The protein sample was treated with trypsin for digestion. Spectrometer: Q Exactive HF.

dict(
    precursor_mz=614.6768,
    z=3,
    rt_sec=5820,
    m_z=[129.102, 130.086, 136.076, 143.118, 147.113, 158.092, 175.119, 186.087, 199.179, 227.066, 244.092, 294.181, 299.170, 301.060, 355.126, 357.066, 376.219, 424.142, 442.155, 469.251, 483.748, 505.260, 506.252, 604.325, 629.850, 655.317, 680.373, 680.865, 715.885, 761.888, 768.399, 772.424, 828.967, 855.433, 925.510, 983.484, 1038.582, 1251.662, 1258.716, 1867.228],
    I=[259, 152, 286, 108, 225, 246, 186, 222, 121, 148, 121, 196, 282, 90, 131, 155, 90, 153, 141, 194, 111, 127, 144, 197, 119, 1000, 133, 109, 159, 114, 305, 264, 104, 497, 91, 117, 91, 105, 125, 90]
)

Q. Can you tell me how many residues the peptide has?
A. The peptide is 17 residues long.

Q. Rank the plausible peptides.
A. {"NAILATGSRPIELPN(deam)FK": "high"}

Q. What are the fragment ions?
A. 129.102 y1-18, 130.086 y1-17, 147.113 y1, 158.092 a2, 186.087 b2, 294.181 y2, 299.170 b3, 715.885 y13^2+, 772.424 y14^2+, 828.967 y15^2+

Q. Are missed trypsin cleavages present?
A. None present.

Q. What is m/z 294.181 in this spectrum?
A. Peak at m/z 294.181, assigned y2: the last 2 residues (FK), charge 1+.